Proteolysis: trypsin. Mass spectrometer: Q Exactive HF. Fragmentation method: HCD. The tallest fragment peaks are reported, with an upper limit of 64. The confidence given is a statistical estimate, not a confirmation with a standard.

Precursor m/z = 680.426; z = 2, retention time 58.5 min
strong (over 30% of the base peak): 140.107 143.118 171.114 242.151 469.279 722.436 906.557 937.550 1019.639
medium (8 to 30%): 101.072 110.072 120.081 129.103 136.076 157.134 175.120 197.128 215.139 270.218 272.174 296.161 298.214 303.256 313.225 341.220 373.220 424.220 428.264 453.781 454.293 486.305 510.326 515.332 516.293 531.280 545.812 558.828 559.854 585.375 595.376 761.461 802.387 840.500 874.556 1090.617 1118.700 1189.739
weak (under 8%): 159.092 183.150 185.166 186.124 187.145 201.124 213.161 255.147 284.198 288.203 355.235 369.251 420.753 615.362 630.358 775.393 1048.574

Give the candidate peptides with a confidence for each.
GLAVLK[+56.0262]HVLTPR
Posterior probability: 0.90
Lower-ranked matches: none

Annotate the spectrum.
H immonium = 110.072, a2 = 143.118, b2 = 171.114, y1 = 175.120, VL-CO internal = 185.166, LT-CO internal = 187.145, LT-H2O internal = 197.128, VL internal = 213.161, LT internal = 215.139, b3 = 242.151, y2-NH3 = 255.147, LK[+56.0262]-CO internal = 270.218, y2 = 272.174, LAV internal = 284.198, LK[+56.0262] internal = 298.214, a4 = 313.225, b4 = 341.220, y3 = 373.220, y7^2 = 453.781, y4-NH3 = 469.279, y4 = 486.305, y8^2 = 510.326, y9^2 = 559.854, y5 = 585.375, y10^2 = 595.376, y6 = 722.436, b8 = 874.556, y7 = 906.557, y8 = 1019.639, y9 = 1118.700, y10 = 1189.739

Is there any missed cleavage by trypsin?
No missed sites.